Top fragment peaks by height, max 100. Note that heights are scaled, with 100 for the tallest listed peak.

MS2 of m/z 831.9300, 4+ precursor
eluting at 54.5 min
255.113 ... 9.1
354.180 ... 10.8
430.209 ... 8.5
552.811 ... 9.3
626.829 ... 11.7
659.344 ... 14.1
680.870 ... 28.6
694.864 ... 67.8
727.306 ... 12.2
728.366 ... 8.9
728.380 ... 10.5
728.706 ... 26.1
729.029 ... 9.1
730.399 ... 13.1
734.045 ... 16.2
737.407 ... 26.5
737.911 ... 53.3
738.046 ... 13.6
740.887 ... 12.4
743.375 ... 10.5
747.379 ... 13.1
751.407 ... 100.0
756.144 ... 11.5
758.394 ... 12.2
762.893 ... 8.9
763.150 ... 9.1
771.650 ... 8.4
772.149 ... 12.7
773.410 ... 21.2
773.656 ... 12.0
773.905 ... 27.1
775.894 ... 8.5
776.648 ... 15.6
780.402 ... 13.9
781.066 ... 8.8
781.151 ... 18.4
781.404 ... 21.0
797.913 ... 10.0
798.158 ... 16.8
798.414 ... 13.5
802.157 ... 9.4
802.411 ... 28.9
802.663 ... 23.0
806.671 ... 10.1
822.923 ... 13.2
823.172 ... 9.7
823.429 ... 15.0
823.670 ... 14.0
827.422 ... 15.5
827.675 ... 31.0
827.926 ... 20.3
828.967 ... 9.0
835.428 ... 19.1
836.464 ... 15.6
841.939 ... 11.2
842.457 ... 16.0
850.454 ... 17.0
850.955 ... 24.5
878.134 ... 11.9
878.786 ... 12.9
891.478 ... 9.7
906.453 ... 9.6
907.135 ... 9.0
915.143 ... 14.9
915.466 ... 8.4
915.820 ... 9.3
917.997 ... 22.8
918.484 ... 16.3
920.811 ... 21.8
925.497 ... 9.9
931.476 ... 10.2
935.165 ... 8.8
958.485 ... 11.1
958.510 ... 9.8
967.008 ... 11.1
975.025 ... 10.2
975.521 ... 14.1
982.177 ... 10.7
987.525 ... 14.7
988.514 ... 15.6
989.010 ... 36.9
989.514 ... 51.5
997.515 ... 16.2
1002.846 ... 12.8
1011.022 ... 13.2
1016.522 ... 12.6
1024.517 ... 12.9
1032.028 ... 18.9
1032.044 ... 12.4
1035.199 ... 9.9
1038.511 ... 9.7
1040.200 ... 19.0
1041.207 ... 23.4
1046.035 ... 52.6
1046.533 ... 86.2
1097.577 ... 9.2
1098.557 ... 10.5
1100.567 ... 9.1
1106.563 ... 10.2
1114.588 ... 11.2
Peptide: DRVITTSTRTWALPTYNNHLYKQISSAST (confidence 0.99)
Calculated monoisotopic mass: 3323.6899 Da; Precursor error: +0.3 ppm; Precursor neutral mass: 3323.691 Da; Specificity: one end was not made by the enzyme; Residues whose order the peaks leave open: D1-S7, T8-W11, P14-T15, Y16-N17, S28-T29
Peak identities:
* 1097.577 = y10
* 773.410 = b7
* 659.344 = b11^2+
* 694.864 = b12^2+
* 751.407 = b13^2+
* 850.454 = b15^2+
* 989.010 = b17^2+
* 1046.035 = b18^2+
* 743.375 = b19^3+
* 781.066 = b20^3+
* 835.428 = b21^3+
* 878.134 = b22^3+
* 920.811 = b23^3+
* 958.510 = b24^3+
* 987.525 = b25^3+
* 1016.522 = b26^3+
* 1040.200 = b27^3+
* 255.113 = b2-NH3
* 354.180 = b3-NH3
* 1114.588 = b10-NH3
* 841.939 = b15-NH3^2+
* 827.422 = precursor-H2O^4+
* 827.675 = precursor-NH3^4+
* 781.404 = b20^3+ isotope
* 827.926 = precursor-NH3^4+ isotope
* 850.955 = b15^2+ isotope
* 989.514 = b17^2+ isotope
* 1046.533 = b18^2+ isotope

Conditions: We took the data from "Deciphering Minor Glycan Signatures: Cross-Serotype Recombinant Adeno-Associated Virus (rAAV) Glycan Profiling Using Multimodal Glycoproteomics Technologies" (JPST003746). Sample conditions: organism: adeno-associated virus (recombinant vector); material: purified recombinant AAV vector preparation. Enzymatic digestion was performed using Asp-N. Data acquired on timsTOF fleX MALDI-2.